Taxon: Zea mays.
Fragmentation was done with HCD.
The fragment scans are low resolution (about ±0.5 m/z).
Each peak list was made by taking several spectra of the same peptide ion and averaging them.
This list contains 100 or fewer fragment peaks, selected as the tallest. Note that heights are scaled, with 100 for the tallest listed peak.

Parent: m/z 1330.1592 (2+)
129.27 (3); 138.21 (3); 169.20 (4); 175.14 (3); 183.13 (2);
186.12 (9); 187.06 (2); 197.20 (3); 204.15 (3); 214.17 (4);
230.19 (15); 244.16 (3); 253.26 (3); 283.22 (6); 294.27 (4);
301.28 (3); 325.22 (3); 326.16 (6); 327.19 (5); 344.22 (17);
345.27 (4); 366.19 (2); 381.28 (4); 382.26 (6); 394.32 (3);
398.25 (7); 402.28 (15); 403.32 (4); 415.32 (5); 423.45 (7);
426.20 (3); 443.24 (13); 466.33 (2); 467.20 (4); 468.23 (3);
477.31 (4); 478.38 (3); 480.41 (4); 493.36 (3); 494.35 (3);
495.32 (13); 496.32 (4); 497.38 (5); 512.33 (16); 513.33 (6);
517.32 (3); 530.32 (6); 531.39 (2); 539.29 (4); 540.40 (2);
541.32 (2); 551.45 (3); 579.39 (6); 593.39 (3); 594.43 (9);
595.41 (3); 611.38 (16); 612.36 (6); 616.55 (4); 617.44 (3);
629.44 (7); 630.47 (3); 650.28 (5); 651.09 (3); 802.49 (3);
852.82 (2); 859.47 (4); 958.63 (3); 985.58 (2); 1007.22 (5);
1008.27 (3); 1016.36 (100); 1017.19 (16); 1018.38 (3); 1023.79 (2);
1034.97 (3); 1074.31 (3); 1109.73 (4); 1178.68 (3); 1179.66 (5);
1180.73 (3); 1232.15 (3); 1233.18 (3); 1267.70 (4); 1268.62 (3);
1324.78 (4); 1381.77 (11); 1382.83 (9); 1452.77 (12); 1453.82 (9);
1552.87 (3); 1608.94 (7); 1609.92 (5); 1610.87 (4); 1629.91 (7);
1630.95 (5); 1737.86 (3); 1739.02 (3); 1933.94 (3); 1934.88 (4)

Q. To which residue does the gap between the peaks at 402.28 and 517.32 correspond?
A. The spacing comes out at 115.04. That corresponds to aspartate (D), residue mass 115.03.

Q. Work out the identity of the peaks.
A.
* 175.14 = y1
* 345.27 = y3
* 402.28 = y4
* 517.32 = y5
* 616.55 = y6
* 802.49 = y7
* 859.47 = y8
* 1109.73 = y10
* 1267.70 = y12
* 1324.78 = y13
* 1381.77 = y14
* 1452.77 = y15
* 1608.94 = y17
* 1737.86 = y18
* 1933.94 = y20
* 1016.36 = y21++
* 230.19 = b2
* 344.22 = b3
* 443.24 = b4
* 530.32 = b5
* 629.44 = b6
* 326.16 = b3-H2O
* 426.20 = b4-NH3
* 512.33 = b5-H2O
* 611.38 = b6-H2O
* 415.32 = a4
* 1179.66 = a12
* 403.32 = y4 13C
* 531.39 = b5 13C
* 630.47 = b6 13C
* 1268.62 = y12 13C
* 1382.83 = y14 13C
* 1453.82 = y15 13C
* 1739.02 = y18 13C

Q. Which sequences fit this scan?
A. TQNVSVPPVEGVAGGGTSYGWVDGGLR
Conf.: 0.99

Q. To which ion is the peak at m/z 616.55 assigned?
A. That peak, m/z 616.55, is y6: the last 6 residues (VDGGLR), charge 1+.

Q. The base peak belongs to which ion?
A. The signal at m/z 1016.36 corresponds to y21++, namely the last 21 residues (PPVEGVAGGGTSYGWVDGGLR), charge 2+.